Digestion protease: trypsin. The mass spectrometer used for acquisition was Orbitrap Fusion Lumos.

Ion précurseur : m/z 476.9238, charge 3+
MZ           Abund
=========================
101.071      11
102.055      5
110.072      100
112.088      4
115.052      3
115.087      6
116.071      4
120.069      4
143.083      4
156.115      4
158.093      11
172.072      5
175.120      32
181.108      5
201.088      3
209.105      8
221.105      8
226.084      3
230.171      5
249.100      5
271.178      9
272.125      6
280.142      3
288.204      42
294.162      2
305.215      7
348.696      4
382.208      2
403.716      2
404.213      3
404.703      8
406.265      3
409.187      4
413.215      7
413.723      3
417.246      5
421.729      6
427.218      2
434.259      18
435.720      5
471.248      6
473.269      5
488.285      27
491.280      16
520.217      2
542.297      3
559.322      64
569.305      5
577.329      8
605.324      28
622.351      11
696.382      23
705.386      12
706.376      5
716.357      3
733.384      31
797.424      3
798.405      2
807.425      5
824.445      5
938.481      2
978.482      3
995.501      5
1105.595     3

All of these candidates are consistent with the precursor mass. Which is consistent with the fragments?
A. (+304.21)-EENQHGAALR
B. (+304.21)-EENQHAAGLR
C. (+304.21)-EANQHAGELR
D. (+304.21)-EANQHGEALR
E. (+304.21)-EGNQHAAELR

Answer: E

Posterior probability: 99%
Fragment matches:
110.072  imm(H)
559.322  y5+
288.204  y2+
175.120  y1+
733.384  b4+
605.324  b3+
488.285  y4+
696.382  y6+
434.259  b1+
491.280  b2+
705.386  a4+
158.093  y1-NH3+
101.071  imm(Q)
271.178  y2-NH3+
577.329  a3+
209.105  int HA
305.215  intact tag
115.087  int AA-CO
272.125  int AAE
471.248  b6++
473.269  b2-H2O+
417.246  y3+
995.501  y9+
181.108  int HA-CO
172.072  int GN
102.055  imm(E)
435.720  b5++
824.445  y7+
112.088  imm(R-NH3)
409.187  int HAAE
348.696  y6++
143.083  int AA
404.213  y7-NH3++
716.357  b4-NH3+
978.482  y9-NH3+
542.297  y5-NH3+
406.265  a1+
201.088  int AE
280.142  int HAA
938.481  y8+
403.716  y7-H2O++